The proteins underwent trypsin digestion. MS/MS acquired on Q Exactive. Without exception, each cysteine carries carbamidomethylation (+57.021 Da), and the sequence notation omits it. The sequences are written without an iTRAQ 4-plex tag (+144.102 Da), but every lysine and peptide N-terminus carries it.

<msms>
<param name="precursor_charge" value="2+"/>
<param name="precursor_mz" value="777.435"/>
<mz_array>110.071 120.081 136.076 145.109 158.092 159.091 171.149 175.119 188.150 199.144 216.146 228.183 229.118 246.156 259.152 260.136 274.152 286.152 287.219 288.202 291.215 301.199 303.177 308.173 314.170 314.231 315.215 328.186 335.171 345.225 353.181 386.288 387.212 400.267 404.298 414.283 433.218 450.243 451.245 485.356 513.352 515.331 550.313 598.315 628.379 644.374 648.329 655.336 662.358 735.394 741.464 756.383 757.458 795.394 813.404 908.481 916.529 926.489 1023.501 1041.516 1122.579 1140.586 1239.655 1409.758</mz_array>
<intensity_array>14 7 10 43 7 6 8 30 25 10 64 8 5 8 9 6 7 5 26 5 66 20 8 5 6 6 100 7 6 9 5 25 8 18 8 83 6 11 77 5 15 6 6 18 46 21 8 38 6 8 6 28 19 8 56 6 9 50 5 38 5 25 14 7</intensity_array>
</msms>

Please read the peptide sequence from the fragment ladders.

With a charge of 2+, the precursor at m/z 777.435 amounts to 1552.855 Da as a neutral molecule.

Starting from water plus a proton (19.018), the y series reads from the C-terminus:
y1 291.215: +272.197 = K(+144.10)
y2 451.245: +160.030 = C(+57.02)
y3 598.315: +147.070 = F
y4 655.336: +57.021 = G
y5 756.383: +101.047 = T
y6 813.404: +57.021 = G
y7 926.489: +113.085 = L/I
y8 1041.516: +115.027 = D
y9 1140.586: +99.070 = V
y10 1239.655: +99.069 = V
End of the y ladder to MH+: 314.21 = possibly A + V, or G + L/I, after taking off the terminal +144.10

b series, read from the N-terminus, starting from a proton (1.007):
b1 216.146: +215.139 = A with the terminal +144.10
b2 315.215: +99.069 = V
b3 414.283: +99.068 = V
b4 513.352: +99.069 = V
b5 628.379: +115.027 = D
b6 741.464: +113.085 = L/I

The spectrum is assigned to AVVVDLGTGFCK, calculated mass 1552.853 Da. The masses do not tell L from I, so that choice is not read from the ladders.

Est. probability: 99%
Fragment matches:
imm F: 120.08
whole tag: 145.11
VV-CO internal: 171.15
a1: 188.15
VV internal: 199.14
b1: 216.15
DL internal: 229.12
a2: 287.22
y1: 291.22
VVD internal: 314.17
b2: 315.22
VDL internal: 328.19
a3: 386.29
b3: 414.28
y2: 451.25
a4: 485.36
b4: 513.35
y3: 598.32
b5: 628.38
y4: 655.34
b6: 741.46
y5: 756.38
y6-H2O: 795.39
y6: 813.40
y7-H2O: 908.48
y7: 926.49
y8-H2O: 1023.50
y8: 1041.52
y9-H2O: 1122.58
y9: 1140.59
y10: 1239.66